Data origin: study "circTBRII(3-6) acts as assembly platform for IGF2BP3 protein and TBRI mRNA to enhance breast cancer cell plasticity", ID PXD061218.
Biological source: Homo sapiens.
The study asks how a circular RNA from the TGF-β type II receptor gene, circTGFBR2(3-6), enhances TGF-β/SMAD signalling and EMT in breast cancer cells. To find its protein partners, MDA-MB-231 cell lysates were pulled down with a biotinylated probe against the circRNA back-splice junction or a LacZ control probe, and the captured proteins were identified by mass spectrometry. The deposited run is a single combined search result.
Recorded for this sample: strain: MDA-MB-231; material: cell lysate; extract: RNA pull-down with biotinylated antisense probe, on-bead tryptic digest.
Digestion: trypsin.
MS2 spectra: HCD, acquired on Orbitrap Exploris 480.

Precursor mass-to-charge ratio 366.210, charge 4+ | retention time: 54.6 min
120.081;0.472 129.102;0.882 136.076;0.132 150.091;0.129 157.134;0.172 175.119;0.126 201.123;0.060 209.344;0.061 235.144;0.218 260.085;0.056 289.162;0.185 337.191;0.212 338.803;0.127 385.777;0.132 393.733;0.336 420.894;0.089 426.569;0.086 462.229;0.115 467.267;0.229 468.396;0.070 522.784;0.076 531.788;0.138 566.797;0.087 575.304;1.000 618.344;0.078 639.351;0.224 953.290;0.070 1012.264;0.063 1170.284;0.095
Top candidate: ALKSEFLVRENR
P(correct): 99%
Matched intensity: 57%; Bonds covered: 8 of 11; Neutral mass: 1460.811 Da; Stretches of unproven order: A1-L2, V8-E10
Fragment annotation: 120.081 -> immonium F, 157.134 -> a2, 175.119 -> y1, 289.162 -> y2, 337.191 -> y5++, 393.733 -> y6++, 426.569 -> y10+++, 467.267 -> y7++, 522.784 -> y8-H2O++, 531.788 -> y8++, 575.304 -> y9++, 639.351 -> y10++